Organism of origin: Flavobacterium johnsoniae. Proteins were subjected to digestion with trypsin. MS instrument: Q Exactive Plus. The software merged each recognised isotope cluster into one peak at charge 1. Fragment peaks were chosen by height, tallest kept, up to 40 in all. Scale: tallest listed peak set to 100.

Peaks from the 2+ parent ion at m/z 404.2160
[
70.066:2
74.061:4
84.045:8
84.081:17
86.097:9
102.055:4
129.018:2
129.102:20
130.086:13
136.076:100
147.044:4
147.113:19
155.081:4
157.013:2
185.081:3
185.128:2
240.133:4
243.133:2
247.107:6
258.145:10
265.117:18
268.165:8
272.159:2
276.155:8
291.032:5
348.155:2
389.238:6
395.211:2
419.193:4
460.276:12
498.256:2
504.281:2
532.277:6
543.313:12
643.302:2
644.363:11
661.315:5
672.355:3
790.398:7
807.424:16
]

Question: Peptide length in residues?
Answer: It has 7 residues.

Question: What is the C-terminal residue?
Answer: Lysine (K).

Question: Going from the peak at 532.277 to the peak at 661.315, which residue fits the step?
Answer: Delta = 129.038; match: glutamate (E) (residue mass 129.043).

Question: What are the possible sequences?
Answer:
  M[Oxidation]LSALEK (prob. 98%)

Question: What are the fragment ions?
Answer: 84.045 = imm(E-H2O) | 84.081 = imm(K-NH3) | 86.097 = imm(L/I) | 102.055 = imm(E) | 129.102 = y1-H2O | 130.086 = y1-NH3 | 147.113 = y1 | 258.145 = y2-H2O | 272.159 = internal-LSA | 276.155 = y2 | 348.155 = b3 | 389.238 = y3 | 395.211 = precursor-H2O 2+ | 419.193 = b4 | 460.276 = y4 | 504.281 = a5 | 532.277 = b5 | 643.302 = b6-H2O | 661.315 = b6 | 807.424 = precursor